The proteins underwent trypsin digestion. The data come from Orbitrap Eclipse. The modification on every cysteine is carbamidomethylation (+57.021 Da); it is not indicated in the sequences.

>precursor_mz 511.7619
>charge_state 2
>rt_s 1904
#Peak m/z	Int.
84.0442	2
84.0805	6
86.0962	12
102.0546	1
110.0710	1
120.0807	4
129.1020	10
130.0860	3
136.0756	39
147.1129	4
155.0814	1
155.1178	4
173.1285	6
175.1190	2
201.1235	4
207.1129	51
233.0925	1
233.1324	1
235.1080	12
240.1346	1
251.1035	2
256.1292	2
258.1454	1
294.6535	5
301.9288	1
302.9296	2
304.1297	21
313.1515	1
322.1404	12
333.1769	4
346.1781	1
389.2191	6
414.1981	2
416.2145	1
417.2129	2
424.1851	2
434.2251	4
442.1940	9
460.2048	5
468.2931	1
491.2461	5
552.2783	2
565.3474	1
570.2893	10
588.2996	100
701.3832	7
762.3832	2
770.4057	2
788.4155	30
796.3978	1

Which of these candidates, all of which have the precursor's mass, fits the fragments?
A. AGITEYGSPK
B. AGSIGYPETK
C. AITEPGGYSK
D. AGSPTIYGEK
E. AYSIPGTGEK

E, namely AYSIPGTGEK.

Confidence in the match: near certain
Fragment annotation:
147.1129 → y1
333.1769 → y3
434.2251 → y4
491.2461 → y5
588.2996 → y6
294.6535 → y6 2+
701.3832 → y7
788.4155 → y8
235.1080 → b2
322.1404 → b3
129.1020 → y1-H2O
130.0860 → y1-NH3
258.1454 → y2-H2O
416.2145 → y4-H2O
570.2893 → y6-H2O
770.4057 → y8-H2O
304.1297 → b3-H2O
417.2129 → b4-H2O
207.1129 → a2
155.0814 → internal PG
173.1285 → internal SI-CO
201.1235 → internal SI
233.0925 → internal YS-H2O
251.1035 → internal YS
256.1292 → internal PGT
313.1515 → internal PGTG
442.1940 → internal PGTGE
84.0442 → immonium E-H2O
84.0805 → immonium K-NH3
86.0962 → immonium L/I
102.0546 → immonium E
136.0756 → immonium Y